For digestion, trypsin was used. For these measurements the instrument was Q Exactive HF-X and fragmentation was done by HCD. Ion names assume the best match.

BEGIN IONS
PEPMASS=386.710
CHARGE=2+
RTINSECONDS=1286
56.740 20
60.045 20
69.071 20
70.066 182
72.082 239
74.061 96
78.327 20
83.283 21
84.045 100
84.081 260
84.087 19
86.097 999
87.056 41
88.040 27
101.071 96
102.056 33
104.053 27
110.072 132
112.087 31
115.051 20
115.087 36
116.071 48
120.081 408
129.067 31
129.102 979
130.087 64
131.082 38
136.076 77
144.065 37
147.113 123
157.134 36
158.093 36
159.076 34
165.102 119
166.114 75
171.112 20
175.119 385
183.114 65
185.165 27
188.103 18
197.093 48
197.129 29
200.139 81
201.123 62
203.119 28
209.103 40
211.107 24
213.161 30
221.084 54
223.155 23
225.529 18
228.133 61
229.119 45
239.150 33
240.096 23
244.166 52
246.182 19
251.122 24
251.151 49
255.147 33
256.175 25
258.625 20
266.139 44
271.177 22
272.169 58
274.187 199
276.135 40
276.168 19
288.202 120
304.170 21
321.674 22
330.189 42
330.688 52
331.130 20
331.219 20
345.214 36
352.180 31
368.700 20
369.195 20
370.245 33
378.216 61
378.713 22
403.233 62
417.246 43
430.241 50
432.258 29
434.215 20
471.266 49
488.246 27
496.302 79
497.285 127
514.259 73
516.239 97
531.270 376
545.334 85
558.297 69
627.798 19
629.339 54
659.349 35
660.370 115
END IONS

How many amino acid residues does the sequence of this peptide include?
The peptide is 7 residues long.

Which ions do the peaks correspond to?
- 175.119: y1 +R
- 274.187: y2 +V
- 434.215: y4 +CG
- 531.270: y5 +P
- 266.139: y5^2+
- 330.189: y6^2+ +K
- 158.093: y1-17
- 256.175: y2-18
- 321.674: y6-17^2+
- 70.066: immonium P
- 72.082: immonium V
- 84.081: immonium K-17
- 112.087: immonium R-17

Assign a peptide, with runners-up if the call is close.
{"(ac)-AKPCGVR": 0.98}